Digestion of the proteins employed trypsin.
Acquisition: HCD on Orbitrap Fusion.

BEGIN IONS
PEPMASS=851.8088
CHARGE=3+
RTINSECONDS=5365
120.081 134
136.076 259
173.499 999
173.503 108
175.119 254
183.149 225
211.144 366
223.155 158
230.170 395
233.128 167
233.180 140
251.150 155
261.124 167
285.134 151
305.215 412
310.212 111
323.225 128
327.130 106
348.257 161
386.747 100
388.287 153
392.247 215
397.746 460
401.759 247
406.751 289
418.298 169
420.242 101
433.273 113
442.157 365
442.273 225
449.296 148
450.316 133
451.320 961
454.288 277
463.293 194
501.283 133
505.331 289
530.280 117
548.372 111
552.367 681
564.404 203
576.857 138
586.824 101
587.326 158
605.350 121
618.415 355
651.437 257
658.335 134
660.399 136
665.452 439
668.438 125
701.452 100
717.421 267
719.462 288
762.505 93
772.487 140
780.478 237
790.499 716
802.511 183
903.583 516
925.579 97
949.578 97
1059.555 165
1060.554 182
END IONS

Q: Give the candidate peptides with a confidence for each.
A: (tmtpro)-SILTAIPNDDPYFHITK(tmtpro) [0.99]

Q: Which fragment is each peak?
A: y1 (451.320), b5 (790.499), y2 (552.367), b6 (903.583), y3 (665.452), whole tag (305.215), PNDD internal (442.157), b3 (618.415), b2 (505.331), b4 (719.462), imm Y (136.076), y4^2 (401.759), b1 (392.247), y4 (802.511), b5-H2O (772.487), imm F (120.081), PYFHI internal (658.335), y7^2 (605.350), PND internal (327.130), b4-H2O (701.452), y5 (949.578), a5 (762.505)

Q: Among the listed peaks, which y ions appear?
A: y1, y2, y3, y4, y5 and y7.

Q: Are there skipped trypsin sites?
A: Zero missed sites.